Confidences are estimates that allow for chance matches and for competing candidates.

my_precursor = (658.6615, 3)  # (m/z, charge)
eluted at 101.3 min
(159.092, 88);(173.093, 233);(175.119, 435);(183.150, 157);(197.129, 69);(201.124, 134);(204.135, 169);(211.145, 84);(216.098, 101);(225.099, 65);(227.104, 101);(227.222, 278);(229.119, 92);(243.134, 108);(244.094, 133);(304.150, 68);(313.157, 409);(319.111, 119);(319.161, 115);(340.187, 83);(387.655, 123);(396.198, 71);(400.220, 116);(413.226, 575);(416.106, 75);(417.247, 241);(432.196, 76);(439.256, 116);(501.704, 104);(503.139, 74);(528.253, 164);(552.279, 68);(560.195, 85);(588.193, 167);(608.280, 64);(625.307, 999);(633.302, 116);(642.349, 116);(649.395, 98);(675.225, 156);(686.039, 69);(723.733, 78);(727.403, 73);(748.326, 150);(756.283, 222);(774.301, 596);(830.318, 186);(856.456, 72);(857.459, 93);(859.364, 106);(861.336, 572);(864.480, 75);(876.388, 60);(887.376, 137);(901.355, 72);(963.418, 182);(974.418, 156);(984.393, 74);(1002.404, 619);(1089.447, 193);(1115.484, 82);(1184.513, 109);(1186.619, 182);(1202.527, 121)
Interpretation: VPELPITNFSQDWQDGK, fairly high, 90%
Elemental formula: C89H132N22O29 | Theoretical neutral mass: 1972.9531 Da | Mass error: +4.9 ppm | Intensity explained: 12% | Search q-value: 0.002 | Taxon: Danio rerio | Precursor neutral mass: 1972.963 Da | Order taken from the database: V1-P2, E3-L4, P5-I6, T7-N8, W13-Q14, G16-K17
Peak identities: 963.418 = y8 | 204.135 = y2 | 748.326 = y6 | 439.256 = b4 | 633.302 = y5 | 319.161 = y3 | 859.364 = y7-NH3 | 649.395 = b6 | 159.092 = imm. W | 864.480 = b8 | 197.129 = b2 | 876.388 = y7

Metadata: Organism: Danio rerio. Enzyme used for proteolysis: trypsin. For these spectra the fragmentation method was HCD.